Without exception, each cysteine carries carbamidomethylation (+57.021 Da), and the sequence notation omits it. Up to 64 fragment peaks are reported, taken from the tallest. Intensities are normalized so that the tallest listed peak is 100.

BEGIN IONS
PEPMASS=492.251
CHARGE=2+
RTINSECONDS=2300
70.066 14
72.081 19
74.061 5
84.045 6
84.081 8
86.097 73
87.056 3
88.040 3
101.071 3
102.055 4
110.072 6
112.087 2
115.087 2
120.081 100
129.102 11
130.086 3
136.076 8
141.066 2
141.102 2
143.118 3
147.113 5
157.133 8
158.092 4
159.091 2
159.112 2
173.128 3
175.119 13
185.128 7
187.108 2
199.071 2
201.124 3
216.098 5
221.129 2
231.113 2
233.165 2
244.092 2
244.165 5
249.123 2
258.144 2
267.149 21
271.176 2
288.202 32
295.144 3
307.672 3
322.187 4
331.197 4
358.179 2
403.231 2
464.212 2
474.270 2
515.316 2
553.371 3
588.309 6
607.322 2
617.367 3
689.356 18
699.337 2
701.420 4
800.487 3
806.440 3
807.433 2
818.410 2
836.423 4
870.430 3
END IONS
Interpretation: FFTNADLR 0.99
PTMs: none
Elemental formula: C45H66N12O13
Monoisotopic mass: 982.4872 Da
Matched intensity: 63%
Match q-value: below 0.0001
Measured neutral mass: 982.487 Da
Residues the ladder does not order: none
Assignments: {"120.08": "F immonium", "86.10": "L/I immonium", "288.20": "y2+", "267.15": "a2+", "689.36": "y6+", "175.12": "y1+", "588.31": "y5+", "216.10": "internal-TN", "74.06": "T immonium", "836.42": "y7+", "158.09": "y1-NH3+", "295.14": "b2+", "88.04": "D immonium", "87.06": "N immonium", "474.27": "y4+", "403.23": "y3+", "112.09": "R-NH3 immonium", "231.11": "internal-FT-H2O", "249.12": "internal-FT", "271.18": "y2-NH3+", "221.13": "internal-FT-CO", "818.41": "y7-H2O+"}

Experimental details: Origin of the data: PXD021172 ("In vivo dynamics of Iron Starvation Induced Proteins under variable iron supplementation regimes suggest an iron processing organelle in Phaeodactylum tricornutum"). Organism: Phaeodactylum tricornutum. Recorded for this sample: material: cells. Protein cleavage by trypsin. Measured on Q Exactive Plus.